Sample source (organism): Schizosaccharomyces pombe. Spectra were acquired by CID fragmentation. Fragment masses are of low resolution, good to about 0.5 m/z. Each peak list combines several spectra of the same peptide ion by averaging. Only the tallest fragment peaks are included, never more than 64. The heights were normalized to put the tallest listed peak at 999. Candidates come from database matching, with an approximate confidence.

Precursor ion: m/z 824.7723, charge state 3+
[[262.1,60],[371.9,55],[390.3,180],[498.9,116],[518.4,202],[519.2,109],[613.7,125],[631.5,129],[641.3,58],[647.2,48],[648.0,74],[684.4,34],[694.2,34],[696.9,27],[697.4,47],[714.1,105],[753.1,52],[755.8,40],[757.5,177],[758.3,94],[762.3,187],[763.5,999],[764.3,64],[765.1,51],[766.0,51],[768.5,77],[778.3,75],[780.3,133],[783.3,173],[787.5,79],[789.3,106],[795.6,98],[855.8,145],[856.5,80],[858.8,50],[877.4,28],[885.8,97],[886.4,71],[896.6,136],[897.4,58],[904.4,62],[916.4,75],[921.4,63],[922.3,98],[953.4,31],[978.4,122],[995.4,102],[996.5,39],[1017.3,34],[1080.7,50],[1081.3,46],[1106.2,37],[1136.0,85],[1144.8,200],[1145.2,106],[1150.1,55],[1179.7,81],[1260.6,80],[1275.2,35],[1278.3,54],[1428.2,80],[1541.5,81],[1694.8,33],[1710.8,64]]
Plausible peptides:
1) AIPIVEAMAALVVM(ox)DAVMIQQSR - 90%
2) AIPIVEAMAALVVMDAVM(ox)IQQSR - 5%
The fragments leave the site open.
PTMs: oxidation on M14 | Explained intensity: 31% | Protein match: Chorismate synthase (SPCC1223.14, O74413) | Organism: Schizosaccharomyces pombe | Order taken from the database: A1-I2, P3-A9, A10-L11, V13-V17, S22-R23
Identified fragments, assuming the first: y2 at 262.1; y3 at 390.3; y4 at 518.4; y5 at 631.5; y12^2 at 696.9; y6 or b15-H2O^2 at 762.3; y14-H2O^2 or y14-NH3^2 at 780.3; y14^2 at 789.3; b17^2 at 855.8; b9 at 896.6; b9 isotope at 897.4; b19^2 at 978.4; b11 at 1080.7; b21^2 at 1106.2; y21-H2O^2 or y21-NH3^2 at 1136.0; y21^2 at 1144.8; b12 at 1179.7